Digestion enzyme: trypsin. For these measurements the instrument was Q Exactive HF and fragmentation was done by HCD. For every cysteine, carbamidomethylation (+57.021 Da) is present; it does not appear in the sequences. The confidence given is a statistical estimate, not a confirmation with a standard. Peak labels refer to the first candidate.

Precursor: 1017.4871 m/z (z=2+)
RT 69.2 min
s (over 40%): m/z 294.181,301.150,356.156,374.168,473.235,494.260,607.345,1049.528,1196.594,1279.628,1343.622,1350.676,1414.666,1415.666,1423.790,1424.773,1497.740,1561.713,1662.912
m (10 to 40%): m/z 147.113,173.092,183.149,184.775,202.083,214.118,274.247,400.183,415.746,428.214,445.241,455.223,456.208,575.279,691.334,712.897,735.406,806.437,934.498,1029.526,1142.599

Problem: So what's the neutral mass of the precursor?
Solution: It comes to 2032.960 Da, via (m/z − 1.00728) × 2.

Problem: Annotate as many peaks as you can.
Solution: 147.113 y1+ | 173.092 b2+ | 202.083 int. SN | 214.118 int. NV | 294.181 y2+ | 301.150 int. SNV | 356.156 b4-H2O+ | 374.168 b4+ | 445.241 a5+ | 455.223 b5-H2O+ | 456.208 b5-NH3+ | 473.235 b5+ | 494.260 y4+ | 607.345 y5+ | 691.334 b7+ | 735.406 y6+ | 806.437 y7+ | 934.498 y8+ | 1049.528 y9+ | 1196.594 y10+ | 1279.628 y11-CH4SO+ | 1343.622 y11+ | 1350.676 y12-CH4SO+ | 1414.666 y12+ | 1415.666 y12+ isotope | 1497.740 y13-CH4SO+

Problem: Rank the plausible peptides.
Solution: ATSNVFAM(ox)FDQAQIAEFK, probability 0.99

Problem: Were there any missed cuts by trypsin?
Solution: It has none.

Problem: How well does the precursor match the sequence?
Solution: By calculation the m/z is 1017.4855, which means an error of +1.6 ppm.

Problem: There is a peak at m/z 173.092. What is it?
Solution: m/z 173.092 corresponds to b2+, i.e. the first 2 residues (AT), charge 1+.